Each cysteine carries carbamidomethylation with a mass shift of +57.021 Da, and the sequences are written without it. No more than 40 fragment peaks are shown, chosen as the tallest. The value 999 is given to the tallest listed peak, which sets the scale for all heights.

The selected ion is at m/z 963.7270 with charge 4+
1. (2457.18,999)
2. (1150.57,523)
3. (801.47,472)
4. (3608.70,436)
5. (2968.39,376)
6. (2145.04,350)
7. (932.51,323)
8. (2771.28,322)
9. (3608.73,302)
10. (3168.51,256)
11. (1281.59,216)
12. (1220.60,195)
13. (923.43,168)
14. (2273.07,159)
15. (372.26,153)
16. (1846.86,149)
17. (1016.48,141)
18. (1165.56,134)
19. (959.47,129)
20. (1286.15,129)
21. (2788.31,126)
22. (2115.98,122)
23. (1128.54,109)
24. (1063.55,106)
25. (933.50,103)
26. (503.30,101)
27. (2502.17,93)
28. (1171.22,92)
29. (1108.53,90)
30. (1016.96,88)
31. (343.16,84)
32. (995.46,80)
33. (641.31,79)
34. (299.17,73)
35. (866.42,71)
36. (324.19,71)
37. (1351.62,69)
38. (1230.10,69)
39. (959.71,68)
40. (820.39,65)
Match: EIVQDVSLHDLDVANARPQGGQDIMSMMGQLMKPK - 90%
Modified residues: none
Elemental formula: C162H271N47O53S4
Calculated monoisotopic mass: 3850.8838 Da
Precursor error: -1.3 ppm
Bond coverage: 10 of 34
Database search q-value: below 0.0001
Source protein: RuvB-like helicase (SMACR_12785, A0A8S8ZS99)
Precursor neutral mass: 3850.879 Da
Residues whose order the peaks leave open: E1-V6, S7-L8, H9-I24, G29-L31, P34-K35
Peak annotations: {"y3": 372.26, "y4": 503.30, "y7": 801.47, "y8": 932.51, "y9": 1063.55, "y10": 1150.57, "y11": 1281.59, "y11 2+": 641.31, "y27": 2968.39, "y29": 3168.51, "b24 2+": 1286.15, "b33": 3608.73, "y19-NH3": 2115.98, "b3-H2O": 324.19, "b23-H2O 2+": 1220.60, "precursor-NH3 4+": 959.47, "internal VQD": 343.16}

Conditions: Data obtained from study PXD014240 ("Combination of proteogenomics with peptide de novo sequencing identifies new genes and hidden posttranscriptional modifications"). Derived from Sordaria macrospora. Experimental condition: strain: R19027 (wild type); genotype: wild type; genome: PRJNA391581; material: mycelium; time: 7 days; medium: BMM liquid medium; method: trypsin digestion, pH 8. The proteins underwent trypsin digestion.